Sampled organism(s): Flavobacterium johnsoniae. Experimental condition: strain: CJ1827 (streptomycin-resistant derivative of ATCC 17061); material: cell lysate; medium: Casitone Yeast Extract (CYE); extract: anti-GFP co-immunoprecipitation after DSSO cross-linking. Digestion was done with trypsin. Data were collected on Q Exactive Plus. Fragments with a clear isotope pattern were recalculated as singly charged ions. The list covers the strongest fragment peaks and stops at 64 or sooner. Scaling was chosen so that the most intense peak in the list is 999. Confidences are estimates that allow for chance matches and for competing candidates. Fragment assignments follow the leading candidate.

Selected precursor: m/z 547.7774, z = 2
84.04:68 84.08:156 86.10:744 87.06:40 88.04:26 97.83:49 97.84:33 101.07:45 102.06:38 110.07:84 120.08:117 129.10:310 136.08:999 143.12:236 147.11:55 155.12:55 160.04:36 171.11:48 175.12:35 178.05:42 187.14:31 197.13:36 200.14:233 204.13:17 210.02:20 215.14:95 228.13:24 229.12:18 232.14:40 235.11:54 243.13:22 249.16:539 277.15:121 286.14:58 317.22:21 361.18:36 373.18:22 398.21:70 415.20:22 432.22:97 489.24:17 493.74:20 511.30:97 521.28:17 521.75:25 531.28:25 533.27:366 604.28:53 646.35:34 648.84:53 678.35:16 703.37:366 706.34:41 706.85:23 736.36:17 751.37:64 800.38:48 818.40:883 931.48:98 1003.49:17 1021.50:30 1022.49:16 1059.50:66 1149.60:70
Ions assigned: 175.12 [y1+ +R], 361.18 [y2+ +E(cam)], 432.22 [y3+ +A], 533.27 [y4+ +T], 646.35 [y5+ +L], 703.37 [y6+ +G], 818.40 [y7+ +D], 931.48 [y8+ +L], 277.15 [b2+ +YL], 415.20 [y3-NH3+], 800.38 [y7-H2O+], 249.16 [a2+], 143.12 [internal GL-CO], 171.11 [internal GL], 187.14 [internal LT-CO], 197.13 [internal LT-H2O], 215.14 [internal LT], 229.12 [internal LD], 286.14 [internal LDG], 86.10 [immonium L/I], 88.04 [immonium D], 136.08 [immonium Y]
Interpretation: YLDGLTAE(cam)R
Confidence: 70%
Alternatives: none
Neutral mass: 1093.540 Da